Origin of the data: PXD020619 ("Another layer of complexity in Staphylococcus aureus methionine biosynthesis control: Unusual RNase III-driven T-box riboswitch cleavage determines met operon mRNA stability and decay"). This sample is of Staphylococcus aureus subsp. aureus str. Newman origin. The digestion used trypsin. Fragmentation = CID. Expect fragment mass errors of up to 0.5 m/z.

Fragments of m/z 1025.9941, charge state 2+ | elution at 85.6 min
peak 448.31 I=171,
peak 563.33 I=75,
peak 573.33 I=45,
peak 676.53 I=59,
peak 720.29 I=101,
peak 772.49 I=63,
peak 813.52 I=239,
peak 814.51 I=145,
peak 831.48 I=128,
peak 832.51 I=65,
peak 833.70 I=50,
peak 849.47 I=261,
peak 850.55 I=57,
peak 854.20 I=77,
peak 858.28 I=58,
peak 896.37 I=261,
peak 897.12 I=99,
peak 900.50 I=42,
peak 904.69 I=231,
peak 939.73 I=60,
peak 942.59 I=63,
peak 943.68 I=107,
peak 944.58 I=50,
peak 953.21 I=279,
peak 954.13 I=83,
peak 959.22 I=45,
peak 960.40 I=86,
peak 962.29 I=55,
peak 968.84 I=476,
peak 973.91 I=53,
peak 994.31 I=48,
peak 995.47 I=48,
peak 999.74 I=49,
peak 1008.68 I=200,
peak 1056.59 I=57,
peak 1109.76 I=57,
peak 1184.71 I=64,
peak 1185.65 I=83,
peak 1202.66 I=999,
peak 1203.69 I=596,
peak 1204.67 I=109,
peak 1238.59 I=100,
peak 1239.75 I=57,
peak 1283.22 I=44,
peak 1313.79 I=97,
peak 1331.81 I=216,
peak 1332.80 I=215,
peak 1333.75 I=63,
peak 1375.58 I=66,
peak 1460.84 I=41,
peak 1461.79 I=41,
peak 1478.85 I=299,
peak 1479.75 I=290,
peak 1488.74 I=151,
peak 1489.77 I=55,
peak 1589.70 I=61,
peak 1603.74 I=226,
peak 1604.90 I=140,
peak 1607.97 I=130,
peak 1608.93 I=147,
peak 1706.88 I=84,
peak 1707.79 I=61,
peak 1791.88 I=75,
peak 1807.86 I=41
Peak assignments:
y4	448.31
y5 +D	563.33
y6 +I	676.53
y7 +H	813.52
y8 +E	942.59
y10 +PY	1202.66
y11 +E	1331.81
y12 +F	1478.85
y13 +E	1607.97
y14 +V	1706.88
y14++	854.20
y15 +T	1807.86
y15++	904.69
y16++ +K	968.84
b5	573.33
b6 +F	720.29
b7 +E	849.47
b9 +PY	1109.76
b10 +E	1238.59
b11 +H	1375.58
b12 +I	1488.74
b13 +D	1603.74
b15 +GM	1791.88
b16++ +I	953.21
y10-H2O	1184.71
y10-NH3	1185.65
y13-H2O	1589.70
b7-H2O	831.48
y7 isotope	814.51
b7 isotope	850.55
y10 isotope	1203.69
b10 isotope	1239.75
y11 isotope	1332.80
y12 isotope	1479.75
b12 isotope	1489.77
b13 isotope	1604.90
y13 isotope	1608.93
y14 isotope	1707.79
Likeliest peptide: DKTVEFEPYEHIDGMIK, almost certain, 99%
Elemental formula: C92H139N21O30S; Intensity explained: 77%; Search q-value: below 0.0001; Protein: Uncharacterized protein (NWMN_0530, A0A0H3KEM8); Residues: 87-103; Protein's organism: Staphylococcus aureus; Residues the ladder does not order: P8-Y9, G14-M15